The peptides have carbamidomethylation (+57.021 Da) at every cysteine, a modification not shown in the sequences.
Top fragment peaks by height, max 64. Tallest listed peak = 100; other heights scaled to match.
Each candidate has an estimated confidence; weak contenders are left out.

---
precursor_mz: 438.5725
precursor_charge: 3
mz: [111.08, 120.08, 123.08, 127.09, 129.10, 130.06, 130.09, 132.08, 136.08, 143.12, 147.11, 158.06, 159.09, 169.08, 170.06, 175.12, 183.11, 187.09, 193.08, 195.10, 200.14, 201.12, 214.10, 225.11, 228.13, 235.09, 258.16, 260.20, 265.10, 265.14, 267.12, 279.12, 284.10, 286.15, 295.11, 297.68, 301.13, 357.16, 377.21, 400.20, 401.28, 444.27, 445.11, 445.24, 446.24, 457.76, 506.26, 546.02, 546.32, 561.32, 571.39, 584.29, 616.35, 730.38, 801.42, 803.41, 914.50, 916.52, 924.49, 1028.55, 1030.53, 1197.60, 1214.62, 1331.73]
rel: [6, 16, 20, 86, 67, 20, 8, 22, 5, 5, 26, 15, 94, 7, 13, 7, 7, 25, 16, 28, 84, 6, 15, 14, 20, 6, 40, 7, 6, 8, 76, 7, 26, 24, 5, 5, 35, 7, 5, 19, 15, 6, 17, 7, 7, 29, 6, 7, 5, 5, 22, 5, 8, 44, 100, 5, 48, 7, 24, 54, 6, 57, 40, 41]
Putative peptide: VWNLANCK[+68.0262]LK, probability 0.85
Molecular formula: C60H96N16O15S
Calculated monoisotopic mass: 1312.6962 Da
Mass error: -0.4 ppm
Bonds covered: 8 of 9
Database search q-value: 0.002
Source protein: Small ribosomal subunit protein RACK1 (RACK1, P63244)
Residues: 176-185
Taxon: Homo sapiens
Order not fixed by the main ion series: C7-K8
Assigned peaks: 129.10 y1-H2O | 130.09 y1-NH3 | 147.11 y1 | 159.09 imm W | 200.14 int NL-CO | 228.13 int NL | 258.16 a2 | 260.20 y2 | 286.15 b2 | 301.13 int WN | 357.16 int CK[+68.0262] | 400.20 b3 | 457.76 y7(2+) | 506.26 y8-NH3(2+) | 616.35 y4 | 730.38 y5 | 801.42 y6 | 914.50 y7 | 1028.55 y8 | 1197.60 y9-NH3 | 1214.62 y9

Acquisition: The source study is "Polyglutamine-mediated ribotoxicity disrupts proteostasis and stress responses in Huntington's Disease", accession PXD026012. The study's record names Homo sapiens and Mus musculus. The sample: method: HCD, Orbitrap MS/MS peak list (MaxQuant). Enzyme: trypsin. Peaks come from MaxQuant's processed lists, in which most multiply charged fragments are given as 1+.